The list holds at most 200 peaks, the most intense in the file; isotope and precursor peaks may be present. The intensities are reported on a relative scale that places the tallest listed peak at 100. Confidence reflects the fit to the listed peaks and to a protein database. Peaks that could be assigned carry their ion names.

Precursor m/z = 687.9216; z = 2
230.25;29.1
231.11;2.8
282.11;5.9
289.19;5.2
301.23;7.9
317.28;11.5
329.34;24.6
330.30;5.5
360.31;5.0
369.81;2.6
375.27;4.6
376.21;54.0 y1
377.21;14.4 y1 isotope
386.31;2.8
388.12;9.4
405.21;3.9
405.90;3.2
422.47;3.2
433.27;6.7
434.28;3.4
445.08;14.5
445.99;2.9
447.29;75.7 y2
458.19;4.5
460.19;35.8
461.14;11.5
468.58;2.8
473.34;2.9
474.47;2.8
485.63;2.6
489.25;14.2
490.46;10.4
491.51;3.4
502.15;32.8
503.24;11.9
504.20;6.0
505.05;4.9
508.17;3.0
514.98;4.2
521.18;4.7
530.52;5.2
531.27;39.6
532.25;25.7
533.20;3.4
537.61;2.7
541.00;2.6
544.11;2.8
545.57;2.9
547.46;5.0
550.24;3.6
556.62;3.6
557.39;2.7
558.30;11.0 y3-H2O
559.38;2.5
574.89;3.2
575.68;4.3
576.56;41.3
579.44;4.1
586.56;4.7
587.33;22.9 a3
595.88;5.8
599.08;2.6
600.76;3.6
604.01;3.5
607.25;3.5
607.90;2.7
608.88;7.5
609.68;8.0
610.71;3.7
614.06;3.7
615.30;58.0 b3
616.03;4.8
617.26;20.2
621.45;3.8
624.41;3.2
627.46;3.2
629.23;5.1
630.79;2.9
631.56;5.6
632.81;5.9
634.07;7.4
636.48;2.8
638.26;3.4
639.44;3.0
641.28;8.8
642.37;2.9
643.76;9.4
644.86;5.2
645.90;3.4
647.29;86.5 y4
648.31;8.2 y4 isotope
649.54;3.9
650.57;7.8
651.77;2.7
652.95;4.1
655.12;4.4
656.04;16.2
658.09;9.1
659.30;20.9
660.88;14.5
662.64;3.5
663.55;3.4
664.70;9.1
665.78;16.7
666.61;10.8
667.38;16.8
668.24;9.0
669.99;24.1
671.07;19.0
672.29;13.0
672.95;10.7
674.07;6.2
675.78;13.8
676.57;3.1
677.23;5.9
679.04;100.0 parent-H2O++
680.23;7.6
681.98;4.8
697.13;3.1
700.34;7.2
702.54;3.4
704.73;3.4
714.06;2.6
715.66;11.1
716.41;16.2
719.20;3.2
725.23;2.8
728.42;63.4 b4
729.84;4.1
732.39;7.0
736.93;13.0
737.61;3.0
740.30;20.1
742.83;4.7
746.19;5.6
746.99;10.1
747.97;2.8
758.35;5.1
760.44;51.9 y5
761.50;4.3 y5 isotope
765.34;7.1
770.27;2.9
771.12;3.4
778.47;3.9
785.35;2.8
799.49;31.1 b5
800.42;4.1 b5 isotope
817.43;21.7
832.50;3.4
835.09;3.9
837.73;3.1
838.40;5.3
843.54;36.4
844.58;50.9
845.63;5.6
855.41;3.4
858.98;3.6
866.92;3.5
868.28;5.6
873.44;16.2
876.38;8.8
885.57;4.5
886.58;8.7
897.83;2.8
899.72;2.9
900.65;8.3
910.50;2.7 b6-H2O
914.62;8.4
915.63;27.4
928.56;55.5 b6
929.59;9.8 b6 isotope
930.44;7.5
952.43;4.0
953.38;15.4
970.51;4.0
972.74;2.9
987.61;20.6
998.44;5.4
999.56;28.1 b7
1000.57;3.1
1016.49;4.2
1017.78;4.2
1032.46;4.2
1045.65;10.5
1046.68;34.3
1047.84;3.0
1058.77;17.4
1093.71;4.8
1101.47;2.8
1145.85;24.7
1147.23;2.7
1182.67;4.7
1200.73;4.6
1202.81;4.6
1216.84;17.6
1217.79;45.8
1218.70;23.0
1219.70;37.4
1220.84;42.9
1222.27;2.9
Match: (tmt)-QSK(ac)LAEAK(tmt)
Match confidence: 95%
Alternative assignments: (tmt)-SQK(ac)LAEAK(tmt), 5%
PTMs: a TMT 6/10/11-plex tag on the N-terminus, acetylation on K3 and a TMT 6/10/11-plex tag on K8 | Elemental formula: C55[13C]8H109N13[15N]2O18 | Precursor error: +0.2 ppm | Intensity explained: 30% | Bond coverage: 5 of 7 | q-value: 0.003 | Neutral mass: 1373.829 Da

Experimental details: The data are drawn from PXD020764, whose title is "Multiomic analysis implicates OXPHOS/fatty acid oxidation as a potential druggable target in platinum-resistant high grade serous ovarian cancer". The sample was taken from Homo sapiens. Sample details: material: cells; health: high grade serous ovarian cancer; extract: acetyl-lysine peptide enrichment (acetylome); multiplexed conditions: cell line pairs (platinum-sensitive and resistant), carboplatin 8 h, 24 h or vehicle, plus bridge channel. Digested with trypsin. Fragment spectra were generated by CID and measured on Orbitrap Fusion. Fragments were measured at unit resolution, so match them within 0.5 m/z.